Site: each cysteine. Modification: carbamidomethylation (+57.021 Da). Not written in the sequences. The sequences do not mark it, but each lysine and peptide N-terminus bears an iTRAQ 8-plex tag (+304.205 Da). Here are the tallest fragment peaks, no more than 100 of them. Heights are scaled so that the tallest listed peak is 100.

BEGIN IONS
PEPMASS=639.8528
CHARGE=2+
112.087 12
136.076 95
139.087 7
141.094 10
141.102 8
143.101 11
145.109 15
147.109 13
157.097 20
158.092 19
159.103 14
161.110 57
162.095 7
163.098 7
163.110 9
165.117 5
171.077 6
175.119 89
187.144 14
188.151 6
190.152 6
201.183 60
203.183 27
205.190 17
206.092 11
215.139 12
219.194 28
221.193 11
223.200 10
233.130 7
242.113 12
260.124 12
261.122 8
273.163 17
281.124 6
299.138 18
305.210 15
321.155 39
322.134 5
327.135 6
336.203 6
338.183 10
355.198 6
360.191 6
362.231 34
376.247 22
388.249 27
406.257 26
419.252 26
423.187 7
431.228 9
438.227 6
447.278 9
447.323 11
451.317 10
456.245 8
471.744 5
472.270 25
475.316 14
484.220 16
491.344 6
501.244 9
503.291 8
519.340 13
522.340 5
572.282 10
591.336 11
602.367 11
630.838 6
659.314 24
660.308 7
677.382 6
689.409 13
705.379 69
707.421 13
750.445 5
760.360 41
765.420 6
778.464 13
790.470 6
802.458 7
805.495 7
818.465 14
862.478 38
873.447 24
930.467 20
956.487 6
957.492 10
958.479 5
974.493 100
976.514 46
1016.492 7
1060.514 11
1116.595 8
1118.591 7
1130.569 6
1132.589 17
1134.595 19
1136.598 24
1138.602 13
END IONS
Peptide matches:
1. TITSAYYR (prob. 0.99)
Molecular formula: C51[13C]7H91N14[15N]O17 | Theoretical neutral mass: 1277.6923 Da | Precursor mass error: -0.9 ppm | Share of listed intensity explained: 30% | Cleavages seen: 7 of 7 | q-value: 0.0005 | Source protein: Uncharacterized protein (PTTT1_LOCUS51501, A0A8J9SJ86) | Location: 43-50 | Species: Phaeodactylum tricornutum | Observed mass: 1277.691 Da | Order not fixed by the main ion series: none
Assignments: immonium R-17 at 112.087, immonium Y at 136.076, y1-17 at 158.092, y1 at 175.119, int TSA-18 at 242.113, int TSA at 260.124, cleaved tag at 305.210, y2-17 at 321.155, y2 at 338.183, b1 at 406.257, int TSAY at 423.187, y3-17 at 484.220, a2 at 491.344, y3 at 501.244, b2 at 519.340, y4 at 572.282, y5 at 659.314, b4-18 at 689.409, b4 at 707.421, y6 at 760.360, b5 at 778.464, y7 at 873.447

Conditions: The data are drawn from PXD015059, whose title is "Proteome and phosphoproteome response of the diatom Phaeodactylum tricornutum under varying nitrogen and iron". The sample analysed here came from Phaeodactylum tricornutum. Recorded for this sample: material: cells. The protease here was trypsin. The instrument was LTQ Orbitrap Velos.